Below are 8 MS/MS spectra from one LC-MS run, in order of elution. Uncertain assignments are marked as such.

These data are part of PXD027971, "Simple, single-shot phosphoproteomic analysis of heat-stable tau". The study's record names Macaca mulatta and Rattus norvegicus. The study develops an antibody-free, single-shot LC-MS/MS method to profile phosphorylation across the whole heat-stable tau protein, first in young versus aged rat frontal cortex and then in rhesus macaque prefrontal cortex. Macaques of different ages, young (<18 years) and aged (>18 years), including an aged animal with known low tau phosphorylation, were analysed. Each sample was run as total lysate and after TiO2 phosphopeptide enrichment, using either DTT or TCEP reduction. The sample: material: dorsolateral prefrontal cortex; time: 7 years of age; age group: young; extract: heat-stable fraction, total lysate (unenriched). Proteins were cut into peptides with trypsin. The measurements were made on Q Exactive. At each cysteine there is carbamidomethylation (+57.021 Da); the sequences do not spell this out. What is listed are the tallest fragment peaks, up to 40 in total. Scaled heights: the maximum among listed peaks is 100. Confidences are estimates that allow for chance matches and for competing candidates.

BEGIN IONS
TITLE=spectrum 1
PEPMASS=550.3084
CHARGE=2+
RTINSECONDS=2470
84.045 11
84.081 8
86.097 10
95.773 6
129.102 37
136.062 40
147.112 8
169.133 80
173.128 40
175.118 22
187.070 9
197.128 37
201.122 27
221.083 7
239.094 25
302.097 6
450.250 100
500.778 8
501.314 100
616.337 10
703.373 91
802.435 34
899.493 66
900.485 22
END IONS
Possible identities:
1. VTPVSDPTKR | 0.99
Chemical formula: C47H82N14O16
Theoretical neutral mass: 1098.6033 Da
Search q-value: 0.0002
From protein: Ig-like domain-containing protein (LOC715954, A0A1D5RDA7)
Residues the ladder does not order: P7-K9
Ion assignments: 84.081 immonium K-17 | 169.133 int. PV-28 | 173.128 a(2) | 175.118 y(1) | 197.128 int. PV | 201.122 b(2) | 450.250 y(8)^2+ | 500.778 y(9)^2+ | 501.314 y(4) | 616.337 y(5) | 703.373 y(6) | 802.435 y(7) | 899.493 y(8)

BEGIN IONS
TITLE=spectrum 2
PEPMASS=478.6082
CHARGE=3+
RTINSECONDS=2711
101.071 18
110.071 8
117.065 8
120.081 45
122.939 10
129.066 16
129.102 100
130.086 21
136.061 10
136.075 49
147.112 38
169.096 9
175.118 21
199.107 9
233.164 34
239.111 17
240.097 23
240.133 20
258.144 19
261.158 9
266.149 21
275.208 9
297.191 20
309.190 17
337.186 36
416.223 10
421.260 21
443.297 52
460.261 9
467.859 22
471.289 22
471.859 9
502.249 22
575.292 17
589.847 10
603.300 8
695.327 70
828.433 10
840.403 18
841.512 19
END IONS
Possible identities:
1. QQPPAAPTTVPAKK | 0.90
Chemical formula: C64H108N18O19
Theoretical neutral mass: 1432.8038 Da
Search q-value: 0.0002
From protein: BM88 antigen (EGK_05829, A0A8J8Y4J7)
Residues the ladder does not order: Q1-A6, P7-V10, P11-A12
Ion assignments: 101.071 a(1) | 129.102 y(1)-18 | 130.086 y(1)-17 | 147.112 y(1) | 239.111 b(2)-18 | 240.097 b(2)-17 | 240.133 int. PAA | 266.149 int. PPA | 275.208 y(2) | 297.191 int. PAK | 337.186 int. PPAA | 421.260 y(8)^2+ | 443.297 y(4) | 575.292 b(6)-18 | 841.512 y(8)

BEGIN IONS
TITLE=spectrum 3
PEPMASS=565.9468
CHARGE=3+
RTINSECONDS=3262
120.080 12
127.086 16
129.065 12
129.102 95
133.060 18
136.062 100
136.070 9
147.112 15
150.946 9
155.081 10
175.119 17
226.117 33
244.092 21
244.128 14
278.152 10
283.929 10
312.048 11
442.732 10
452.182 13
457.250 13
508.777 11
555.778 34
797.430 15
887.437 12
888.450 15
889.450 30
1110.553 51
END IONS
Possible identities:
1. DQGSVVPESPKDQGPR | 0.90
Chemical formula: C70H114N22O27
Theoretical neutral mass: 1694.8224 Da
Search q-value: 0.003
Residues the ladder does not order: D1-Q2, G3-V6, P7-E8, P10-D12, Q13-P15
Ion assignments: 175.119 y(1) | 226.117 int. GSV-18 | 244.092 b(2) | 244.128 int. GSV | 442.732 y(8)^2+ | 457.250 y(4) | 555.778 y(10)^2+ | 797.430 y(7) | 1110.553 y(10)

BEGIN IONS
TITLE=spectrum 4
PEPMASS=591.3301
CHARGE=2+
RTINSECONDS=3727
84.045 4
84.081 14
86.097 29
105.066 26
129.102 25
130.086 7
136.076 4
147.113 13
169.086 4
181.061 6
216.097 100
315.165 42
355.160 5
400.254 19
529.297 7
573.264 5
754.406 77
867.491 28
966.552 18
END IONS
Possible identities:
1. SQVLPQEGPVK | 0.99
Chemical formula: C52H88N14O17
Theoretical neutral mass: 1180.6452 Da
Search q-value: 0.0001
Residues the ladder does not order: S1-Q2, P5-Q6, G8-V10
Ion assignments: 84.045 immonium E-18 | 84.081 immonium K-17 | 86.097 immonium L/I | 129.102 y(1)-18 | 130.086 y(1)-17 | 147.113 y(1) | 216.097 b(2) | 315.165 b(3) | 355.160 int. PQE | 400.254 y(4) | 529.297 y(5) | 754.406 y(7) | 867.491 y(8) | 966.552 y(9)

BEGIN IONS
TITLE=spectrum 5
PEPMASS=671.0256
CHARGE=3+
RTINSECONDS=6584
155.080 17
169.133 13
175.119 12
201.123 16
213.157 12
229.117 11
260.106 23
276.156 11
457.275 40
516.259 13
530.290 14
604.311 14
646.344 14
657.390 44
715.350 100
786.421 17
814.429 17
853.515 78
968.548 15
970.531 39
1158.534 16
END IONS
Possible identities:
1. RMLDAQVQTDPVSIGPVGK | 0.90
Chemical formula: C86H147N25O28S
Theoretical neutral mass: 2010.0568 Da
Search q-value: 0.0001
Residues the ladder does not order: R1-L3, A5-Q6, Q8-T9, P11-V12, S13-I14, G15-K19
Ion assignments: 155.080 int. GP | 201.123 b(3)^2+ | 229.117 int. LD | 457.275 y(5) | 516.259 b(4) | 657.390 y(7) | 715.350 b(6) | 814.429 b(7) | 853.515 y(9) | 968.548 y(10) | 1158.534 b(10)

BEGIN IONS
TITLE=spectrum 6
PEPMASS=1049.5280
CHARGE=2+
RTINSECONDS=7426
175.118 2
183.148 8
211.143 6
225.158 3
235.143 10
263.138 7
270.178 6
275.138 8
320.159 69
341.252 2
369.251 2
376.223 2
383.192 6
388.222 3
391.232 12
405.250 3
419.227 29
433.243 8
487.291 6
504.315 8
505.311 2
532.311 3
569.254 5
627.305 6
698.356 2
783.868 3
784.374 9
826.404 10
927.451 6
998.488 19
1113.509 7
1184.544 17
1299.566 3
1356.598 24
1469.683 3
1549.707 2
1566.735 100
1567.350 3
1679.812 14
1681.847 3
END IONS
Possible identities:
1. GVYVLPIGDADATGAATTSYR | 0.99
Chemical formula: C92H144N24O32
Theoretical neutral mass: 2097.0378 Da
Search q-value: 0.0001
From protein: MAP6 domain-containing protein 1 (MAP6D1, H9FZZ6)
Residues the ladder does not order: G1-Y3, G14-A16, T17-Y20
Ion assignments: 175.118 y(1) | 183.148 int. LP-28 | 211.143 int. LP | 235.143 int. VY-28 | 263.138 int. VY | 320.159 b(3) | 376.223 int. YVL | 383.192 int. PIGD | 391.232 a(4) | 419.227 b(4) | 504.315 a(5) | 532.311 b(5) | 569.254 int. PIGDAD | 627.305 y(5) | 783.868 y(16)^2+ | 826.404 y(8) | 927.451 y(9) | 998.488 y(10) | 1113.509 y(11) | 1184.544 y(12) | 1299.566 y(13) | 1356.598 y(14) | 1469.683 y(15) | 1549.707 y(16)-17 | 1566.735 y(16) | 1679.812 y(17)

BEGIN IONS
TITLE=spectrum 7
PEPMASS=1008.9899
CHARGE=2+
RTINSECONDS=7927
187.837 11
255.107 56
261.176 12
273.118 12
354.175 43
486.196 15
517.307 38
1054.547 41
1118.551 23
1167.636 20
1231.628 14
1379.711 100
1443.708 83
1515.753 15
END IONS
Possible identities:
1. NGTVMAPDLPEM(ox)LDLAGTR | 0.90
Chemical formula: C84H141N23O30S2
Theoretical neutral mass: 2015.9656 Da
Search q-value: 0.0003
Residues the ladder does not order: N1-T3, V4-A6, P7-D8, P10-D14, L15-R19
Ion assignments: 255.107 b(3)-18 | 273.118 b(3) | 354.175 b(4)-18 | 486.196 b(5)-17 | 517.307 y(5) | 1054.547 y(10)-64 | 1118.551 y(10) | 1167.636 y(11)-64 | 1231.628 y(11) | 1379.711 y(13)-64 | 1443.708 y(13)

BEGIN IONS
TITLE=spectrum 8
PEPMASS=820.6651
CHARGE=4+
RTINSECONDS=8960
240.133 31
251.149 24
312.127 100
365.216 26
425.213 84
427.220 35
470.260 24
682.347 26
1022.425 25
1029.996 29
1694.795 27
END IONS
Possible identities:
1. SSHLPTEVIEKPPAVPVSFEISDAKDDSER | 0.60
Ion assignments: 251.149 int. HL | 312.127 b(3) | 365.216 int. PPAV | 425.213 b(4) | 427.220 int. PTEV | 1022.425 y(9) | 1029.996 y(19)^2+ | 1694.795 y(15)